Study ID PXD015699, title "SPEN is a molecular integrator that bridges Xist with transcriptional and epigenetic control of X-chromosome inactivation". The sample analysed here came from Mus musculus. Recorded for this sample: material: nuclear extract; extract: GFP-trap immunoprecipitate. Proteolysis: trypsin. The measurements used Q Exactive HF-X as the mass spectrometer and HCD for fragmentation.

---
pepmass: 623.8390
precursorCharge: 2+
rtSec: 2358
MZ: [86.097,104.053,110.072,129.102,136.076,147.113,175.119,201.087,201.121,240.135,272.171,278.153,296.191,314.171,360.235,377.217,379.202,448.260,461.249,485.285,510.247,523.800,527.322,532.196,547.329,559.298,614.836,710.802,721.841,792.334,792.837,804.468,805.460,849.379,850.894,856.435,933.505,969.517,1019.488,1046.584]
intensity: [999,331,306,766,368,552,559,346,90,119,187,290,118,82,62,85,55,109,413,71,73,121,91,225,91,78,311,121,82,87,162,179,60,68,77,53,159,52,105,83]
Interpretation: EALEKEVGIMK 0.99
Calculated mass: 1245.6639 Da
Bond coverage: 8 of 10
Source protein: Uveal autoantigen with coiled-coil domains and ankyrin repeats (Uaca, Q8CGB3)
Protein positions: 1176-1186
Neutral mass: 1245.663 Da
Order not fixed by the main ion series: E1-A2, K5-E6
Peaks accounted for: 86.097 L/I immonium, 104.053 M immonium, 129.102 y1-H2O+, 147.113 y1+, 201.087 b2+, 278.153 y2+, 314.171 b3+, 448.260 y4+, 523.800 y9++, 547.329 y5+, 614.836 precursor-H2O++, 804.468 y7+, 856.435 b8+, 933.505 y8+, 969.517 b9+, 1046.584 y9+